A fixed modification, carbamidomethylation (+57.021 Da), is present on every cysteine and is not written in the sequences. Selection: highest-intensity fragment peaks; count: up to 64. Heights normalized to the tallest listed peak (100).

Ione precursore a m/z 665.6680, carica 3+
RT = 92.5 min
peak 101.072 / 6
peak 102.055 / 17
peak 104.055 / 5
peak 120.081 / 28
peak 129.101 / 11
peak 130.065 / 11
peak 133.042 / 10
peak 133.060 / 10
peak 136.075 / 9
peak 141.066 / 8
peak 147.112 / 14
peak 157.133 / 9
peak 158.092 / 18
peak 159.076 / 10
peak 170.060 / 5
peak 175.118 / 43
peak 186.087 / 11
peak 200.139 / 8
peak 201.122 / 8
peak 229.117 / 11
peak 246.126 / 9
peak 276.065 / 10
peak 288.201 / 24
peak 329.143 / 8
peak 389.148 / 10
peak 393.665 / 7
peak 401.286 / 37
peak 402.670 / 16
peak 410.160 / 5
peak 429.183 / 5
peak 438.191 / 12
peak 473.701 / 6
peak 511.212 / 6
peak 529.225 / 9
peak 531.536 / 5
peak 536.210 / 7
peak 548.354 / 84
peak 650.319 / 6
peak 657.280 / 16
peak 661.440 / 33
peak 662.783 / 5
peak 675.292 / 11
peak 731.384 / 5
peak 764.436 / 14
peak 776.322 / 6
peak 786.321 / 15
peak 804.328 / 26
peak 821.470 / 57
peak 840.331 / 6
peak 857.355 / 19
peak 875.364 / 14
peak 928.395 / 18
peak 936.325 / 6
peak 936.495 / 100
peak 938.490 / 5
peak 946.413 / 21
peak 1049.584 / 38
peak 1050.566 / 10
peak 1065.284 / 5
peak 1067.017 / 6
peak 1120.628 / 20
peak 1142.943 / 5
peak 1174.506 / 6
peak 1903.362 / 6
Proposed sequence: TGTEGTQEAALDCLFLLR [very high]
Calculated monoisotopic mass: 1993.9779 Da
Error: +2.1 ppm
Explained intensity: 74%
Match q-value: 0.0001
Measured neutral mass: 1993.982 Da
Annotated peaks:
peak 101.072 / 6 Imm-Q
peak 102.055 / 17 Imm-E
peak 104.055 / 5 ?
peak 120.081 / 28 Imm-F
peak 129.101 / 11 ?
peak 130.065 / 11 ?
peak 133.042 / 10 Imm-C(cam)
peak 133.060 / 10 ?
peak 136.075 / 9 ?
peak 141.066 / 8 b2-H2O
peak 147.112 / 14 ?
peak 157.133 / 9 ?
peak 158.092 / 18 y1-NH3
peak 159.076 / 10 b2
peak 170.060 / 5 ?
peak 175.118 / 43 y1
peak 186.087 / 11 ?
peak 200.139 / 8 ?
peak 201.122 / 8 int LD-CO
peak 229.117 / 11 int LD
peak 246.126 / 9 ?
peak 276.065 / 10 int DC
peak 288.201 / 24 y2
peak 329.143 / 8 int QEA
peak 389.148 / 10 int LDC
peak 393.665 / 7 ?
peak 401.286 / 37 y3
peak 402.670 / 16 ?
peak 410.160 / 5 ?
peak 429.183 / 5 ?
peak 438.191 / 12 ?
peak 473.701 / 6 ?
peak 511.212 / 6 ?
peak 529.225 / 9 b6-H2O
peak 531.536 / 5 ?
peak 536.210 / 7 ?
peak 548.354 / 84 y4
peak 650.319 / 6 ?
peak 657.280 / 16 b7-H2O
peak 661.440 / 33 y5
peak 662.783 / 5 ?
peak 675.292 / 11 b7
peak 731.384 / 5 ?
peak 764.436 / 14 ?
peak 776.322 / 6 ?
peak 786.321 / 15 b8-H2O
peak 804.328 / 26 b8
peak 821.470 / 57 y6
peak 840.331 / 6 ?
peak 857.355 / 19 b9-H2O
peak 875.364 / 14 b9
peak 928.395 / 18 b10-H2O
peak 936.325 / 6 ?
peak 936.495 / 100 y7
peak 938.490 / 5 ?
peak 946.413 / 21 b10
peak 1049.584 / 38 y8
peak 1050.566 / 10 ?
peak 1065.284 / 5 ?
peak 1067.017 / 6 ?
peak 1120.628 / 20 y9
peak 1142.943 / 5 ?
peak 1174.506 / 6 b12
peak 1903.362 / 6 ?

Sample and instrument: Source organism: Marchantia polymorpha. Sample details: run type: fraction series; material: thallus with rhizoids; pooled conditions: Tak-1, Tak-2, Mpfer-1, Mpmri-1; extract: strong cation exchange fractionation; fraction: SCX fraction 6. For digestion, trypsin was used. The measurements used Q Exactive Plus as the mass spectrometer and HCD for fragmentation.